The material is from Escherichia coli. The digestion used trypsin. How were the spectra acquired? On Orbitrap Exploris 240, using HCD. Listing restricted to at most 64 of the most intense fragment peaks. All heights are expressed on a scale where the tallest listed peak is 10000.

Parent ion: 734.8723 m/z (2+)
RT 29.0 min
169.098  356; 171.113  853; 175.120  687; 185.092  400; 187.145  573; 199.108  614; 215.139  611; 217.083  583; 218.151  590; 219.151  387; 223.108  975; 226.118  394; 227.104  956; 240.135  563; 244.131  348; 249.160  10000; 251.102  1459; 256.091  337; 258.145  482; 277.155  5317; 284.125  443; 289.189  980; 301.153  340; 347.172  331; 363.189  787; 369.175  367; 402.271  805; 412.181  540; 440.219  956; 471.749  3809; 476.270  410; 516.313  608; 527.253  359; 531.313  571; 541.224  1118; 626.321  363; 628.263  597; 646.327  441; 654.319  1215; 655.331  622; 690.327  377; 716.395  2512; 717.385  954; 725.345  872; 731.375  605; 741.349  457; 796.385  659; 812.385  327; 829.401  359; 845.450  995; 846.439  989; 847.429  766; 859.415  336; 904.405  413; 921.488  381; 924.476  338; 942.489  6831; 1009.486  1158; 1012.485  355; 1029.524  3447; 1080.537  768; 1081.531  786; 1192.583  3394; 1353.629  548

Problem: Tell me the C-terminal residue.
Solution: K (lysine).

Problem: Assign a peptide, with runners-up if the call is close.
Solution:
- YLYSPEGQEIAAK [0.99]

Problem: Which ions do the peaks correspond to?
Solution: internal-SP = 185.092, internal-PE-CO = 199.108, y2 = 218.151, internal-YS-CO = 223.108, internal-PE = 227.104, a2 = 249.160, internal-YS = 251.102, b2 = 277.155, internal-PEG = 284.125, y3 = 289.189, y4 = 402.271, internal-PEGQ = 412.181, b3 = 440.219, y9(2+) = 471.749, b4 = 527.253, y5 = 531.313, internal-PEGQE = 541.224, y7 = 716.395, y8 = 845.450, y9-H2O = 924.476, y9 = 942.489, y10-NH3 = 1012.485, y10 = 1029.524, y11 = 1192.583

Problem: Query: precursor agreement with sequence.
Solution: Theory gives m/z 734.8696; the error is then +3.7 ppm.

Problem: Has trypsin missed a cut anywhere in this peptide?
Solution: No missed sites.

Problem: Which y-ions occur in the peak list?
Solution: y2, y3, y4, y5, y7, y8, y9, y10 and y11.

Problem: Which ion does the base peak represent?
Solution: m/z 249.160: a2, the first 2 residues (YL), charge 1+, minus CO.